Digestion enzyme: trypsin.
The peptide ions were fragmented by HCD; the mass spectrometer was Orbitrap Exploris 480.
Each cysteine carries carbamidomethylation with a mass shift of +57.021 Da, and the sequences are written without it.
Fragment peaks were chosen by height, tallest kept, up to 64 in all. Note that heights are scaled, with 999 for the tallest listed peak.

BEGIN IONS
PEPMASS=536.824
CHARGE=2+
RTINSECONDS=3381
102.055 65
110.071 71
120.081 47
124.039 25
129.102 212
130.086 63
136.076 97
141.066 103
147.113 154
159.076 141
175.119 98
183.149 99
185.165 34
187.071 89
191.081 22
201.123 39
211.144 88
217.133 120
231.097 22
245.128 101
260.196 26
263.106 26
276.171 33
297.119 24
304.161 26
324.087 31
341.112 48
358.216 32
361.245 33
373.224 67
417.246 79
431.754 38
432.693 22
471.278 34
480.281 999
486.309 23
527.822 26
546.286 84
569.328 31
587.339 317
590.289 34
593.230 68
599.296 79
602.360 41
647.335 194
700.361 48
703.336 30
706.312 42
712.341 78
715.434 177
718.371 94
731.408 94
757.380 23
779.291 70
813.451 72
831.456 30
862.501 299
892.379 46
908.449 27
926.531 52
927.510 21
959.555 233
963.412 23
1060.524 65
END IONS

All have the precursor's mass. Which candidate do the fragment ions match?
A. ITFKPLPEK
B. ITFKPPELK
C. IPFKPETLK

Best fit: C
b and y ions that find a matching peak: 4 for A, 6 for B and 14 for C.

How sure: 0.99
Peak labels:
y1 147.11
y2 260.20
y3 361.25
y5 587.34
y6 715.43
y7 862.50
y7(2+) 431.75
y8 959.56
y8(2+) 480.28
b2 211.14
b3 358.22
b4 486.31
b7 813.45
b8 926.53
y1-18 129.10
y1-17 130.09
y5-18 569.33
y8-18(2+) 471.28
a2 183.15
prec-18(2+) 527.82
internal-PF-28 217.13
internal-ET 231.10
internal-PF 245.13
internal-FK 276.17
internal-PFK 373.22
internal-PFKPET 700.36
imm(E) 102.06
imm(F) 120.08
Further peaks fit a co-eluting peptide: GEPEHGGDIATELER/3 at m/z 537.25, with y1 175.12, b2 187.07, y2 304.16, y3 417.25, y4 546.29, y5 647.34, y6 718.37, b8 779.29, y7 831.46, b9 892.38, b10 963.41, y10 1060.52